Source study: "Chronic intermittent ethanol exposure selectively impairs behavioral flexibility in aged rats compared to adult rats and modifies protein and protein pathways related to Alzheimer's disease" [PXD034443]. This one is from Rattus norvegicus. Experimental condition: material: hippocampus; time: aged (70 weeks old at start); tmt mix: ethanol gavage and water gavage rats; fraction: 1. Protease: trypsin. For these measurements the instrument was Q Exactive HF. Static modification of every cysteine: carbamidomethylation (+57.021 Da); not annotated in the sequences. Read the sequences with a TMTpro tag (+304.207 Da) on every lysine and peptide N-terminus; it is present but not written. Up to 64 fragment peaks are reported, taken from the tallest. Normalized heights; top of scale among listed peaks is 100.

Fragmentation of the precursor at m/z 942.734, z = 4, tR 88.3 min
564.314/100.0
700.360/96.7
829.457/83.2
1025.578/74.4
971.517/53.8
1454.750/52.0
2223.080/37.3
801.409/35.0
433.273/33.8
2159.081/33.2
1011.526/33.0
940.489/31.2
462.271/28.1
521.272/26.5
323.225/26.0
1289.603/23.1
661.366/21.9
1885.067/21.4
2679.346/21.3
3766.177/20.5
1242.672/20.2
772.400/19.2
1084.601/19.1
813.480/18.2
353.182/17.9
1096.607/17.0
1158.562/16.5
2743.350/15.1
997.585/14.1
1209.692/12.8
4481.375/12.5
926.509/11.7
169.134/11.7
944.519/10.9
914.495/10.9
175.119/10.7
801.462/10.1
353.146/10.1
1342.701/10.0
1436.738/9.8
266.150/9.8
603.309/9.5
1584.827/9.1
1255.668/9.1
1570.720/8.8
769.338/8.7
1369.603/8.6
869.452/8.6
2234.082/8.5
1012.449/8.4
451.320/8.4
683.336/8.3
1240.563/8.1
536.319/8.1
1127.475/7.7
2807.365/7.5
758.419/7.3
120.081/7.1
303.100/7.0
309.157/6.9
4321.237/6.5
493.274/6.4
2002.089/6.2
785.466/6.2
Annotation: 175.119 is y1 +R, 603.309 is y5, 700.360 is y6 +P, 801.409 is y7 +T, 914.495 is y8 +L, 971.517 is y9 +G, 1084.601 is y10 +L, 1242.672 is y12 +GT, 1454.750 is y14 +PD, 2223.080 is y22, 2743.350 is y28, 433.273 is b2 +GA, 564.314 is b3 +M, 661.366 is b4 +P, 758.419 is b5 +P, 829.457 is b6 +A, 926.509 is b7 +P, 1025.578 is b8 +V, 683.336 is y6-17, 1436.738 is y14-18, 2159.081 is y22-64, 2679.346 is y28-64, 536.319 is a3, 801.462 is a6, 997.585 is a8, 266.150 is PPA internal, 353.182 is PPGT internal, 462.271 is PPAPV internal, 521.272 is PPGTPA internal
Best candidate: GAMPPAPVPPGTPAPPGPAAMM(+15.99)PDGTLGLTPPTTER
Posterior probability: 50%
Competing matches: GAMPPAPVPPGTPAPPGPAAM(+15.99)MPDGTLGLTPPTTER - 40%